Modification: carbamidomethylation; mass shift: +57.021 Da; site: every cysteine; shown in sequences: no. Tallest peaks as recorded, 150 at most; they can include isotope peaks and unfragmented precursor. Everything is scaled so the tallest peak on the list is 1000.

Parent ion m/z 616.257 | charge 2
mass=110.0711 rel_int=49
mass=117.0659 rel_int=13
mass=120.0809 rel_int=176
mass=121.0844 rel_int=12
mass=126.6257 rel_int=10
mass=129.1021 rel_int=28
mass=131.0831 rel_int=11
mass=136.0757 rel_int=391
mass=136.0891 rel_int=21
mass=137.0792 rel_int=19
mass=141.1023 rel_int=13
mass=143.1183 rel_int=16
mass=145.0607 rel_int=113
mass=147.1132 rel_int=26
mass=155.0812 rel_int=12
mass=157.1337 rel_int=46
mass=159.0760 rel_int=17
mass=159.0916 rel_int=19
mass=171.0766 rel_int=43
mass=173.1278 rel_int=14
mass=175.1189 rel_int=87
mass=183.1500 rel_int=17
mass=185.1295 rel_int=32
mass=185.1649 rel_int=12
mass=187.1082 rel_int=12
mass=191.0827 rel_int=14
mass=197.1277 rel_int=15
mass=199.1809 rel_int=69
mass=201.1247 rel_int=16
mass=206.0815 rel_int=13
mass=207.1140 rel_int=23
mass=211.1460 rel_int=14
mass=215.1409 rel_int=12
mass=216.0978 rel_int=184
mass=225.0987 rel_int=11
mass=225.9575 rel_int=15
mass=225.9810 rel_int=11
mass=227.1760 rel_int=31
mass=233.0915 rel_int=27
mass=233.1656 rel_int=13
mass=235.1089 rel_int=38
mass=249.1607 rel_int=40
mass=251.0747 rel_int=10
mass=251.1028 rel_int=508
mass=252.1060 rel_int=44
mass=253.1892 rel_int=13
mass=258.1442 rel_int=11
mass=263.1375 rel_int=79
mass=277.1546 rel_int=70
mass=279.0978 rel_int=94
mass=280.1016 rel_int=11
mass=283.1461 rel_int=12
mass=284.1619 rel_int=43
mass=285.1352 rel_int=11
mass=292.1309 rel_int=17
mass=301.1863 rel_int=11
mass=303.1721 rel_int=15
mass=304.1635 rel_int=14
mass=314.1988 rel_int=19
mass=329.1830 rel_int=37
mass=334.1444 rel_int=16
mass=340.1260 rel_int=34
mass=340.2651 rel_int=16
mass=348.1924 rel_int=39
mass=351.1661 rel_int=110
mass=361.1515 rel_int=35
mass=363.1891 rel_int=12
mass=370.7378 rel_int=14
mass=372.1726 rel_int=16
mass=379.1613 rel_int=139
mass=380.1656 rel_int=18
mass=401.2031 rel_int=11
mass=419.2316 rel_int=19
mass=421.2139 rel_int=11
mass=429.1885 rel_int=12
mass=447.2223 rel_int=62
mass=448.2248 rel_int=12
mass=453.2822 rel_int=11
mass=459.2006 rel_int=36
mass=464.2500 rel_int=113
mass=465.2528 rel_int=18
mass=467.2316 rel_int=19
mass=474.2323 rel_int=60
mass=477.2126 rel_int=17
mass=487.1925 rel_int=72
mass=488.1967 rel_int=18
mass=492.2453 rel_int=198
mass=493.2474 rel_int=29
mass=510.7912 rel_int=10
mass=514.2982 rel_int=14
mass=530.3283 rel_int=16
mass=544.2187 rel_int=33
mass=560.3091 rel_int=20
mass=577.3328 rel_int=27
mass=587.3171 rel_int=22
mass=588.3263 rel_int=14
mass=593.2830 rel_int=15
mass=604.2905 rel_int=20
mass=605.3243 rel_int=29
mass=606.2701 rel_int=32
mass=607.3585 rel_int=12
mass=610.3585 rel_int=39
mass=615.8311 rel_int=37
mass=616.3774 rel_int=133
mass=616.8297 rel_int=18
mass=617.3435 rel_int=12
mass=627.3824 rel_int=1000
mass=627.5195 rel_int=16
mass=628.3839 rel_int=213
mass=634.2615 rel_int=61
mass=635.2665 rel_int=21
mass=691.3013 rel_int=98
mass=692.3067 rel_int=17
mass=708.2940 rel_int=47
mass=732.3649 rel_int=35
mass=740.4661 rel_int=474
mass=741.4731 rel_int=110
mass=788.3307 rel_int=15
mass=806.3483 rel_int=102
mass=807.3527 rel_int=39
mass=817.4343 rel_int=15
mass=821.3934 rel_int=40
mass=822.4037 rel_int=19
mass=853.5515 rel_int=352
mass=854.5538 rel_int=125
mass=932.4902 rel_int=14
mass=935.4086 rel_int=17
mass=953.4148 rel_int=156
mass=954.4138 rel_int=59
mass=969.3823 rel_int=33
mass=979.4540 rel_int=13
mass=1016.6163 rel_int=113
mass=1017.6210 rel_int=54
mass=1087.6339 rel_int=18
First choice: DYFDSHFGPF
Match confidence: 0.40
Observed mass: 1230.499 Da
Ions assigned: 110.0711 = H immonium, 120.0809 = F immonium, 121.0844 = F immonium 13C, 136.0757 = Y immonium, 137.0792 = Y immonium 13C, 251.1028 = a2+, 252.1060 = a2+ 13C, 263.1375 = y2+, 279.0978 = b2+, 280.1016 = b2+ 13C, 340.1260 = internal DSH, 429.1885 = internal SHFG, 467.2316 = y4+, 477.2126 = y8++, 487.1925 = internal FDSH, 488.1967 = internal FDSH 13C, 604.2905 = y5+, 788.3307 = y7-H2O+, 806.3483 = y7+, 807.3527 = y7+ 13C, 935.4086 = y8-H2O+, 953.4148 = y8+, 954.4138 = y8+ 13C, 969.3823 = b8+

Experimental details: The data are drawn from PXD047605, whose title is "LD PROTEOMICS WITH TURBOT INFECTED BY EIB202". The biological source of the sample is Scophthalmus maximus. Conditions of this sample: material: liver lipid droplets; time: 48 hours post-injection; treatment: PBS injection (control). Proteins were subjected to digestion with trypsin. Acquired on Q Exactive HF with HCD.